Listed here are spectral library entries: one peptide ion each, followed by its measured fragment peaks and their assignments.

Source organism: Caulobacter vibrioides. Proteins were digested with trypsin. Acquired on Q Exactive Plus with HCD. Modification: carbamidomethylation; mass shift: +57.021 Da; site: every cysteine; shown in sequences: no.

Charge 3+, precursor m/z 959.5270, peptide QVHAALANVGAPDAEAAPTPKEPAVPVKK
(200.14 771) = a2
(209.10 1015) = int HA
(213.09 1389) = int PD
(226.15 759) = int PK
(228.57 906)
(275.21 2700) = y2
(284.12 2712) = int APD
(325.22 1647) = int PVK
(336.17 1185)
(347.18 1021) = b3-H2O
(365.19 5449) = b3
(413.17 2937) = int PDAE
(419.20 1373) = b4-NH3
(436.23 1122) = b4
(471.33 9999) = y4
(484.20 1399) = int PDAEA
(489.26 1549) = b5-H2O
(490.24 3632) = b5-NH3
(507.27 3305) = b5
(508.26 908) = b11-NH3++
(546.85 1031) = y10++
(603.33 890) = b6-NH3
(620.35 1577) = b6
(622.35 3908) = int PKEPAV
(637.82 2939)
(638.32 3093)
(645.89 1782) = y12++
(691.39 2834) = b7
(738.49 3725) = y7
(805.42 1086) = b8
(820.45 1699)
(884.82 1210)
(887.48 1328) = b9-NH3
(904.50 1736) = b9
(923.01 1537) = y18++
(953.86 1665) = parent-NH3+++
(954.18 4641)
(987.04 1072) = y20++
(987.54 3462)
(1015.54 3037) = b11-NH3
(1032.55 3686) = b11
(1092.66 2793) = y10
(1093.63 1028)
(1094.10 1136)
(1129.11 2607) = y23++
(1185.65 1074) = y24++
(1186.17 1169)
(1221.18 1199) = y25++
(1221.68 3266) = y25++ isotope
(1256.69 1461) = y26++
(1274.63 3188)
(1290.78 8769) = y12
(1361.83 1092) = y13
(1363.81 1081)
(1569.76 1410) = b17-NH3
(1845.02 1697) = y18
Confidence in the match: 99%

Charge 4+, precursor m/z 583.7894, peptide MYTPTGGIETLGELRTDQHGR
(171.11 3525) = int GI
(175.12 1390) = y1
(181.10 394) = int TP-H2O
(187.14 1042)
(191.12 633)
(199.11 1774) = int TP
(201.12 415)
(219.11 968)
(222.09 2404)
(232.14 704) = y2
(233.16 2559)
(240.62 827) = y4-NH3++
(261.16 670)
(265.12 965) = int YT
(267.12 9999) = a2
(295.11 3435) = b2
(300.16 640) = int TPT
(313.15 1759) = int PTGG
(363.18 698)
(376.19 1142)
(388.16 825)
(396.16 1611) = b3
(398.24 1002)
(400.15 847)
(426.23 408) = int PTGGI
(491.76 3852) = y8++
(497.26 3779) = y4
(555.28 618)
(556.28 1462) = y9++
(571.24 967)
(575.79 894) = y10-H2O++
(576.28 1060) = y10-NH3++
(638.31 862)
(641.34 5359) = y11++
(646.34 1519) = y18+++
(656.32 810)
(672.33 737)
(680.01 729) = y19+++
(680.26 1570)
(690.29 1919) = b7-H2O
(691.86 8448) = y12++
(708.31 1119) = b7
(713.33 858) = y6
(747.38 2076) = y13-H2O++
(747.88 2301) = y13-H2O++ isotope
(756.38 7058) = y13++
(793.35 1031)
(803.38 845) = b8-H2O
(812.92 770) = y14++
(841.43 1180) = y15++
(841.93 1344)
(860.94 669) = b16++
(861.44 884) = y16-NH3++
(869.94 4476) = y16++
(908.38 3882)
(911.47 390) = y17-H2O++
(911.97 1027)
(920.47 4163) = y17++
(925.96 703)
(969.00 868) = y18++
(995.47 617)
(1015.49 716)
(1033.47 675) = b10-H2O
(1055.44 1354)
Confidence in the match: 99%